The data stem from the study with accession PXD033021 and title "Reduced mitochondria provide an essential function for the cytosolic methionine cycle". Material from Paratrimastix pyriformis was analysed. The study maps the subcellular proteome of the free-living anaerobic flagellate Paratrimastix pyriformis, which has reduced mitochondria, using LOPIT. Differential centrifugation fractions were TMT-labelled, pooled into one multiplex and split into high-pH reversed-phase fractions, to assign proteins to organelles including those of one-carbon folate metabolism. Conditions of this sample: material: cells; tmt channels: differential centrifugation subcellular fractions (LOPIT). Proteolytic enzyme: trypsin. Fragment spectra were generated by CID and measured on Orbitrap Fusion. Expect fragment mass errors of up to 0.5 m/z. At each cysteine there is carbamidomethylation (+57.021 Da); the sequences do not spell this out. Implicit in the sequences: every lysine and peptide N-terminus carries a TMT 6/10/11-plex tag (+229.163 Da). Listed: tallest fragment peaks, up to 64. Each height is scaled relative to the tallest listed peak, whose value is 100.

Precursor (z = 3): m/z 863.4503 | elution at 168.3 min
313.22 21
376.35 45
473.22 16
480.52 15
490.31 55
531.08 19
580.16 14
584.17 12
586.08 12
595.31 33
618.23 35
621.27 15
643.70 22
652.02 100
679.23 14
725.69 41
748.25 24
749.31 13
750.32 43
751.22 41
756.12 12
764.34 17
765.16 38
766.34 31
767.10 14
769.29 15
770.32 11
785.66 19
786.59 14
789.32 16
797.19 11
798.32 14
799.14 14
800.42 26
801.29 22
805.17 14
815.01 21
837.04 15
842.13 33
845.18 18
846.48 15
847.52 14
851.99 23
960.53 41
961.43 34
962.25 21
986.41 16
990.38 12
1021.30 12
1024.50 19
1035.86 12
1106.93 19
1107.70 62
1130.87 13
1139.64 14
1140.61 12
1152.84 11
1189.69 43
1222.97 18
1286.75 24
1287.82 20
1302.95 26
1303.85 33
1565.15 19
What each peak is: 376.35 y1, 618.23 y3, 1024.50 y6, 1139.64 y7, 1286.75 y8, 764.34 y10^2, 815.01 y11^2, 621.27 b3, 750.32 b4, 960.53 b6, 1189.69 b8, 595.31 b8^2, 652.02 b9^2, 725.69 b10^2, 986.41 b14^2, 846.48 y5-18, 490.31 y2 or b2, 1106.93 b16^2 or y16^2, 1140.61 y7 isotope, 1287.82 y8 isotope
Matches: {"FIMEPITQIFDCVM[Oxidation]QNK": 0.99}
Modified residues: oxidation on M14
Calculated mass: 2587.3254 Da
Explained intensity: 42%
Backbone bonds with an ion: 10 of 16
Specificity: one end was not made by the enzyme